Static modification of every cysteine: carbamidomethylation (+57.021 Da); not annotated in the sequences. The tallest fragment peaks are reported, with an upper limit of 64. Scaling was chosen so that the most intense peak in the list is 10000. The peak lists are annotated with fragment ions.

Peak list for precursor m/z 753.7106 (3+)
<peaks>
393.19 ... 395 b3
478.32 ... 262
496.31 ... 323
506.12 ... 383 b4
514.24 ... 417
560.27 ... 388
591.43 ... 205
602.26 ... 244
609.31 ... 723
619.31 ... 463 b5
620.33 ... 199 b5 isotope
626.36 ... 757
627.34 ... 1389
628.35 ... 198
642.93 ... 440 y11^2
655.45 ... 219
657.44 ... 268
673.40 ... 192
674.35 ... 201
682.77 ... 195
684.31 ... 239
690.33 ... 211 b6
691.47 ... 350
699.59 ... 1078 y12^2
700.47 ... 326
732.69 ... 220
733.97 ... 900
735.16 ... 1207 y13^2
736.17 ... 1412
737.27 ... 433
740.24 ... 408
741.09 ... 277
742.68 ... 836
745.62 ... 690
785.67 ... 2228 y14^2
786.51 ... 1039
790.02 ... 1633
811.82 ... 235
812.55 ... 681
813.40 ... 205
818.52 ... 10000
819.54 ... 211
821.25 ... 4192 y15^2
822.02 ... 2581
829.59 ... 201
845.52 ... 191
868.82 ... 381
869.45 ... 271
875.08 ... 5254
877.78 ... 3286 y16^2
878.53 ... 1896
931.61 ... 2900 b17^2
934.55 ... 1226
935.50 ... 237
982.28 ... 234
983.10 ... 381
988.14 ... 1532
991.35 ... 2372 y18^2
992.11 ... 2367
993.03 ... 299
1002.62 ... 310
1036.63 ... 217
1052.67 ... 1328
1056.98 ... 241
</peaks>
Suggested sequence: FMNLLATAINNLSSNEQNHK (prob. 99%)
Modifications: none | Calculated monoisotopic mass: 2258.1114 Da | Intensity explained: 30% | Backbone bonds with an ion: 9 of 19 | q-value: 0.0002 | Precursor neutral mass: 2258.110 Da | Order taken from the database: F1-M2, N10-Q17, N18-K20

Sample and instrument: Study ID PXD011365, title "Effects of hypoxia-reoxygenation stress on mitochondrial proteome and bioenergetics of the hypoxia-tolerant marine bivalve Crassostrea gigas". The biological source of the sample is Magallana gigas. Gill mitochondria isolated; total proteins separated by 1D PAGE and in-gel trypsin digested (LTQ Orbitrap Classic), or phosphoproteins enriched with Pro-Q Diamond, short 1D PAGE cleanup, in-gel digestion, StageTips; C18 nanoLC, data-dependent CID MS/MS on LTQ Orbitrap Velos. Conditions of this sample: material: gill mitochondria; extract: phosphoprotein-enriched mitochondrial proteins. Digestion of the proteins employed trypsin. Expect fragment mass errors of up to 0.5 m/z.